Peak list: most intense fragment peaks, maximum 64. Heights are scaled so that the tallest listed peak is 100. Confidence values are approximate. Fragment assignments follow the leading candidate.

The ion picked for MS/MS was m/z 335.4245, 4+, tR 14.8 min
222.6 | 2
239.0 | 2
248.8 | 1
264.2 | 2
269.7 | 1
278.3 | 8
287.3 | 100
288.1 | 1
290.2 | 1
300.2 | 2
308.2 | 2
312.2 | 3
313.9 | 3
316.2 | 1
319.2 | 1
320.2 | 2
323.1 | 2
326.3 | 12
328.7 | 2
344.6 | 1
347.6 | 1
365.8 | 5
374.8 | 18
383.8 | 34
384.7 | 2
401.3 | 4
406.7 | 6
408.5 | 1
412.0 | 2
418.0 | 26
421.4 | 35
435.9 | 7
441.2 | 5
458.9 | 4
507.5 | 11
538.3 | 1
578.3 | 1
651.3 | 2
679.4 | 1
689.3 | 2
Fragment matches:
| m/z | ion |
|---|---|
| 287.3 | y4++ |
| 401.3 | y6++ +LD |
| 458.9 | y7++ +D |
| 507.5 | y8++ +P |
| 418.0 | y10+++ +TH |
| 383.8 | b7++ |
| 278.3 | y4-H2O++ |
| 308.2 | b3-H2O |
| 374.8 | b7-H2O++ |
| 326.3 | b6++ or b3 |
Matches: {"STHPDLDERIR": "99%"}
Modified residues: none; Calculated mass: 1337.6688 Da; Mass error: +0.1 ppm; Matched intensity: 69%; Bonds covered: 5 of 10; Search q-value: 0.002; Protein: Protease HtpX homolog (htpX, O31657); Protein positions: 283-293; Specificity: one end was not made by the enzyme; Residues whose order the peaks leave open: T2-H3, L6-D7, E8-R11

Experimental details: Organism of origin: Bacillus subtilis subsp. subtilis str. 168. Experimental condition: strain: 168 trp+; material: cells (intracellular proteins); extract: Lys-C digest; method: LTQ Orbitrap Elite, CID. Precursors were fragmented using CID. Fragment m/z values are accurate only to about 0.5.